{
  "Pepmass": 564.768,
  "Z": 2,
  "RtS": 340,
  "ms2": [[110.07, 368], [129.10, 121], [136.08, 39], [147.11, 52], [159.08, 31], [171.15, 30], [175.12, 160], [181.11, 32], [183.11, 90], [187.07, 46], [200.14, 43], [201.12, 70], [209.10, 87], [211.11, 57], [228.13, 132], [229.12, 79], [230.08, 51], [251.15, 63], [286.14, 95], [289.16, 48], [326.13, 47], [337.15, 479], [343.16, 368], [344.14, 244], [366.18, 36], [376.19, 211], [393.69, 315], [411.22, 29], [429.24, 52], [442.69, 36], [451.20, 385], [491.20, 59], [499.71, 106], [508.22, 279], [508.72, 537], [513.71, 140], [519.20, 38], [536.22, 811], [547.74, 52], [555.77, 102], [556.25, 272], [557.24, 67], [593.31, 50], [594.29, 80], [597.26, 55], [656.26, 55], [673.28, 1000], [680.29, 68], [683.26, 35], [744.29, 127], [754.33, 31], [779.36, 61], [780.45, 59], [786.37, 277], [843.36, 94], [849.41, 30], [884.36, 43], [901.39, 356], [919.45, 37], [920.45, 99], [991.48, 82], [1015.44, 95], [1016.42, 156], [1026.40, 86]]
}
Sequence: LNDLHC[Carbamidomethyl]SNR - very likely
Molecular formula: C44H73N17O16S; Monoisotopic mass: 1127.5142 Da; Explained intensity: 68%; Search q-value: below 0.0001; Order taken from the database: none
Fragment annotation: immonium H (110.07) | y1 (175.12) | a2 (200.14) | int. DL-CO (201.12) | b2-NH3 (211.11) | b2 (228.13) | int. DL (229.12) | int. ND (230.08) | int. LH (251.15) | y2 (289.16) | b3-NH3 (326.13) | y5^2 (337.15) | b3 (343.16) | int. DLH (366.18) | y3 (376.19) | y6^2 (393.69) | y7-NH3^2 (442.69) | y7^2 (451.20) | y8-NH3^2 (499.71) | y8^2 (508.22) | y4-NH3 (519.20) | y4 (536.22) | parent-NH3^2 (556.25) | b5 (593.31) | y5-NH3 (656.26) | y5 (673.28) | y6 (786.37) | y7-NH3 (884.36) | y7 (901.39) | y8 (1015.44)

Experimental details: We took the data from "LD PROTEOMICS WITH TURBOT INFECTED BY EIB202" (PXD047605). Source organism: Scophthalmus maximus. The digest was prepared with trypsin. Instrument = Q Exactive HF; fragmentation = HCD.